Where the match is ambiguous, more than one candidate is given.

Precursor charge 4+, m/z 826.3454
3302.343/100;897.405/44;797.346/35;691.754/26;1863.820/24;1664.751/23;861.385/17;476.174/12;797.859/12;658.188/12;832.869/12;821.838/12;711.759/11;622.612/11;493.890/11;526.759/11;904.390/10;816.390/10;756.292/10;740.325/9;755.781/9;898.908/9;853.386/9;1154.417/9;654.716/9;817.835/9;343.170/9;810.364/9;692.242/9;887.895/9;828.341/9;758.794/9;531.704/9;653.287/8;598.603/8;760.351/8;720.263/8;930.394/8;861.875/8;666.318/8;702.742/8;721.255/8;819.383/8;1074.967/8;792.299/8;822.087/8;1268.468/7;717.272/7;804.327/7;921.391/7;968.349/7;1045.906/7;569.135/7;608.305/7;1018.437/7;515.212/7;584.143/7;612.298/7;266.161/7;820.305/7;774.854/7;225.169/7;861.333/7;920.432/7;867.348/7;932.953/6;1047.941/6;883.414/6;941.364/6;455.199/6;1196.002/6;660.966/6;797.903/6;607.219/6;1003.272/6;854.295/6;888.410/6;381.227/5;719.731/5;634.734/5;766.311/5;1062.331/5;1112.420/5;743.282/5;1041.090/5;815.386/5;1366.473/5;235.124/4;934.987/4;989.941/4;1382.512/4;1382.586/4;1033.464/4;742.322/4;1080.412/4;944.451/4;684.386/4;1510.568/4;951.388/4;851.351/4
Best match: LKTDNAGDQHGGGGGGGGGAGAAGGGGGGENY[Phospho]DDPHK [0.90]
Modified residues: phosphorylation on Y32 | Monoisotopic mass: 3301.3406 Da | Precursor error: +3.6 ppm | Share of listed intensity explained: 43% | Backbone bonds with an ion: 13 of 36 | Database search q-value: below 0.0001 | Source protein: Heterogeneous nuclear ribonucleoprotein L (HNRNPL, P14866) | Observed mass: 3301.352 Da | Residues the ladder does not order: L1-D8, Q9-G17, G29-E30, Y32-D34, P35-K37
Peaks accounted for: 266.16 [y(2)-H2O], 381.23 [y(3)], 476.17 [y(7)-NH3++], 493.89 [b(17)+++], 634.73 [y(11)++], 691.75 [y(13)++], 711.76 [y(14)-NH3++], 720.26 [y(14)++], 740.33 [b(17)++], 755.78 [y(15)++], 797.35 [b(19)++], 815.39 [b(8)], 821.84 [prec-H2O++++], 822.09 [prec-NH3++++], 832.87 [b(20)++], 854.30 [y(6)], 861.39 [b(21)++], 887.90 [b(22)-H2O++], 968.35 [y(7)], 1045.91 [y(25)-H2O++], 1074.97 [b(28)++], 1154.42 [y(9)], 1268.47 [y(11)], 1382.51 [y(13)], 1510.57 [y(15)], 1664.75 [b(20)], 1863.82 [b(23)], 3302.34 [prec]

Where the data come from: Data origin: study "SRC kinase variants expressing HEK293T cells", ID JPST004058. Sample: Homo sapiens. The sample: strain: HEK293T; material: cell lysate; extract: TiO2 phosphopeptide enrichment. The proteins were cleaved with trypsin.